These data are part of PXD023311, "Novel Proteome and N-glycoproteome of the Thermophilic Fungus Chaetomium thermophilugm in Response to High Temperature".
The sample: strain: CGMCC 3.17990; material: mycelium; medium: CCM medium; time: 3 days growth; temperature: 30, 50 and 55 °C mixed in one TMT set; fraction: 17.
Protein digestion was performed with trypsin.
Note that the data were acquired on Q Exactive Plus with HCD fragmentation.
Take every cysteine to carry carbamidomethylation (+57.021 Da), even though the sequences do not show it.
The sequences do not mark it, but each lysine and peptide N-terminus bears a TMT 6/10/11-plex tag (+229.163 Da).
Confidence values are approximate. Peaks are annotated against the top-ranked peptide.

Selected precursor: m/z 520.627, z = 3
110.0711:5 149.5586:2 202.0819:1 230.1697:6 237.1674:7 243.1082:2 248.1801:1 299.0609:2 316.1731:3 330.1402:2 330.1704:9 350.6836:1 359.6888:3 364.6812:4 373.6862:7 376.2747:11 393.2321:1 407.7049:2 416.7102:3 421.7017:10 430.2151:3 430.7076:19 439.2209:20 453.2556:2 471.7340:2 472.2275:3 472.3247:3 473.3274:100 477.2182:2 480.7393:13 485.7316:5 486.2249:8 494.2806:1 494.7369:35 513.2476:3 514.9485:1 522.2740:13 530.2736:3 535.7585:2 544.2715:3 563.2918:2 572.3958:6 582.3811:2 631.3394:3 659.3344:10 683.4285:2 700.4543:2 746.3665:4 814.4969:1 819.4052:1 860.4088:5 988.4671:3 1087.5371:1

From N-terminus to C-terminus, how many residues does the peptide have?
9 residues.

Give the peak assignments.
y1 +K = 376.2747; y2 +P = 473.3274; y2 2+ = 237.1674; y3 +V = 572.3958; y4 +Q = 700.4543; y5 +N = 814.4969; b1 +Y = 393.2321; b2 +E = 522.2740; b3 +H = 659.3344; b3 2+ = 330.1704; b4 +S = 746.3665; b4 2+ = 373.6862; b5 +N = 860.4088; b5 2+ = 430.7076; b6 +Q = 988.4671; b6 2+ = 494.7369; b7 +V = 1087.5371; b7 2+ = 544.2715; y4-NH3 = 683.4285; b4-H2O 2+ = 364.6812; b5-H2O 2+ = 421.7017; b6-H2O 2+ = 485.7316; b6-NH3 2+ = 486.2249; b7-NH3 2+ = 535.7585; a2 = 494.2806; a3 = 631.3394; p-NH3 3+ = 514.9485; SN internal = 202.0819; NQ internal = 243.1082; SNQ internal = 330.1402; H immonium = 110.0711; cleaved tag = 230.1697

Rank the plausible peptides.
1. YEHSNQVPK 90%

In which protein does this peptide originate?
Mitochondrial protein (CTHT_0016250, G0S276, Chaetomium thermophilum), residues 381 to 389.

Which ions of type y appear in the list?
y1, y2, y3, y4 and y5.

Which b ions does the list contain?
b1, b2, b3, b4, b5, b6 and b7.

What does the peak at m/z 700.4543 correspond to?
m/z 700.4543 is assigned as y4, that is, the last 4 residues (QVPK), charge 1+.